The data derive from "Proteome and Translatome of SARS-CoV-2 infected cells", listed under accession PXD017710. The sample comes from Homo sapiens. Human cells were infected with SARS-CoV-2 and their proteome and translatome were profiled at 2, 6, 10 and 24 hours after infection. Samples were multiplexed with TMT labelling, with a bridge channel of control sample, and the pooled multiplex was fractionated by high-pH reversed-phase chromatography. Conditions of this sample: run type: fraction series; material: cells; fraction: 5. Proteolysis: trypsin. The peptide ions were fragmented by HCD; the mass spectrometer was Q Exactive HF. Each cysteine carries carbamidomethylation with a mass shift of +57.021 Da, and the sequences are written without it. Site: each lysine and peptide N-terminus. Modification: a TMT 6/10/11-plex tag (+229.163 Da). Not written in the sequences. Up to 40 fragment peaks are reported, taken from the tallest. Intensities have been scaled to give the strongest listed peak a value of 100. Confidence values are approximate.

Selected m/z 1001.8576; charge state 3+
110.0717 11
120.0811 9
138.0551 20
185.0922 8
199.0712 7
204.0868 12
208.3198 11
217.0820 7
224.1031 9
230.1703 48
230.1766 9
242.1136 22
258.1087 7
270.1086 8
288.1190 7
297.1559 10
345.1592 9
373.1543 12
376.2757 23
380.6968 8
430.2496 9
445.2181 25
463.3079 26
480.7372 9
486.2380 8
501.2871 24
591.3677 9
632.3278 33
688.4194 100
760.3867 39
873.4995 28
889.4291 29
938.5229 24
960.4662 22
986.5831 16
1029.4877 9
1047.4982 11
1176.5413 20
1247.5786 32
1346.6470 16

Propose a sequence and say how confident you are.
AEAMQEASEAVPSGMLSVLGQPQSK 99%

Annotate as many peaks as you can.
376.2757 → y1
463.3079 → y2
591.3677 → y3
688.4194 → y4
873.4995 → y6
986.5831 → y7
430.2496 → b2
501.2871 → b3
632.3278 → b4
760.3867 → b5
889.4291 → b6
960.4662 → b7
1047.4982 → b8
1176.5413 → b9
1247.5786 → b10
1346.6470 → b11
1029.4877 → b8-H2O
185.0922 → PS internal
199.0712 → SE-H2O internal
217.0820 → SE internal
224.1031 → PSG-H2O internal
242.1136 → PSG internal
258.1087 → QE internal
270.1086 → EAS-H2O internal
288.1190 → EAS internal
373.1543 → PSGM internal
486.2380 → PSGML internal
230.1703 → cleaved tag

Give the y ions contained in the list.
y1, y2, y3, y4, y6 and y7.

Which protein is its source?
Malonyl-CoA-acyl carrier protein transacylase, mitochondrial (MCAT, Q8IVS2), residues 179 to 203.

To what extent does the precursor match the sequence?
Compared with the calculated m/z (1001.8559), the error amounts to +1.7 ppm.